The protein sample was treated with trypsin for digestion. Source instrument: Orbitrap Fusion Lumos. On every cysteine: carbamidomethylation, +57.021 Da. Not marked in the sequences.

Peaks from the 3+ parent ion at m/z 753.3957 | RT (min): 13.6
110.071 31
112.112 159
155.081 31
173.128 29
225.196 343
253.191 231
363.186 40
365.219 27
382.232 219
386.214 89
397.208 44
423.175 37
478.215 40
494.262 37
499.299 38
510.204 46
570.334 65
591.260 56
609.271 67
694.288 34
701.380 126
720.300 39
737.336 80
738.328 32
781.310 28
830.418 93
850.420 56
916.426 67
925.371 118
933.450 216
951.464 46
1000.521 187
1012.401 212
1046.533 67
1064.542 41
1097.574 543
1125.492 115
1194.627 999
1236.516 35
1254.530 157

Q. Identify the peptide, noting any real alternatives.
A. NNGHSVQLTLPPGLEMALGPGR
Assignment confidence: 99%

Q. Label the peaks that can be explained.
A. [(386.214, "y4"), (499.299, "y5"), (570.334, "y6"), (701.380, "y7"), (830.418, "y8"), (1000.521, "y10"), (1097.574, "y11"), (1194.627, "y12"), (423.175, "b4"), (510.204, "b5"), (609.271, "b6"), (737.336, "b7"), (850.420, "b8"), (951.464, "b9"), (1064.542, "b10"), (591.260, "b6-H2O"), (720.300, "b7-NH3"), (933.450, "b9-H2O"), (1046.533, "b10-H2O"), (155.081, "internal PG"), (365.219, "internal LPPG"), (397.208, "internal PGLE"), (494.262, "internal PPGLE"), (110.071, "Imm-H")]

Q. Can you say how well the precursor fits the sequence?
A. Referenced to the computed m/z of 753.3952, the error is +0.7 ppm.